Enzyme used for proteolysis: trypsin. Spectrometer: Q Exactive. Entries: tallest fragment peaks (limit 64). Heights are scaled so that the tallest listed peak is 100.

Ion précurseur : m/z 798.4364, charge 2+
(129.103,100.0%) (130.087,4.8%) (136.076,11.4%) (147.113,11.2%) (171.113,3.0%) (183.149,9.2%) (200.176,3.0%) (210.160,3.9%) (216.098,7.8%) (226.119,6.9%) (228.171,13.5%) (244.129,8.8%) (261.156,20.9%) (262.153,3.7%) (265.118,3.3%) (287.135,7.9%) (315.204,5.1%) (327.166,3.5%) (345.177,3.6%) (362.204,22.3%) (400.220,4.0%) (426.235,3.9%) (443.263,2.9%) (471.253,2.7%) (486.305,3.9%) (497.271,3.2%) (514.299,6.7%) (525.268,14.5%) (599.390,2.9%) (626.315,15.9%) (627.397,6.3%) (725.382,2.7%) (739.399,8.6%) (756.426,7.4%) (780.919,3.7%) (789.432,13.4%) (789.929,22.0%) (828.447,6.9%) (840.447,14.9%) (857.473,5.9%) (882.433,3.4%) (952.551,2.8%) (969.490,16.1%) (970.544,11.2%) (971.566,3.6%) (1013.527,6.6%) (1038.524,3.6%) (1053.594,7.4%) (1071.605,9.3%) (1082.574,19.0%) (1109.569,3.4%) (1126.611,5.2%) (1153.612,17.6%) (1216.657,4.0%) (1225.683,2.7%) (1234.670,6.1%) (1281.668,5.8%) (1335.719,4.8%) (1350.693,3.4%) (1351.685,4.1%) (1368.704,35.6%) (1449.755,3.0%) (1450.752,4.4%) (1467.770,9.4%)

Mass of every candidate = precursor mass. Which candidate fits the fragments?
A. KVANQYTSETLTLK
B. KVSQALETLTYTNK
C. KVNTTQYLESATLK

Choice B (KVSQALETLTYTNK). Matching b and y ions: 6 for A, 24 for B and 8 for C.

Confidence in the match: confident
Peak labels: 147.113 y_1+, 261.156 y_2+, 362.204 y_3+, 525.268 y_4+, 626.315 y_5+, 739.399 y_6+, 840.447 y_7+, 969.490 y_8+, 1082.574 y_9+, 1153.612 y_10+, 1281.668 y_11+, 1368.704 y_12+, 1467.770 y_13+, 228.171 b_2+, 315.204 b_3+, 443.263 b_4+, 514.299 b_5+, 756.426 b_7+, 857.473 b_8+, 1071.605 b_10+, 1234.670 b_11+, 1335.719 b_12+, 1449.755 b_13+, 725.382 b_13++, 129.103 y_1-H2O+, 130.087 y_1-NH3+, 244.129 y_2-NH3+, 345.177 y_3-NH3+, 1350.693 y_12-H2O+, 1351.685 y_12-NH3+, 1450.752 y_13-NH3+, 210.160 b_2-H2O+, 426.235 b_4-NH3+, 497.271 b_5-NH3+, 952.551 b_9-H2O+, 1053.594 b_10-H2O+, 1216.657 b_11-H2O+, 200.176 a_2+, 486.305 a_5+, 789.432 parent-H2O++, 789.929 parent-NH3++, 216.098 int SQ, 265.118 int TY, 287.135 int SQA, 400.220 int SQAL, 136.076 Y immonium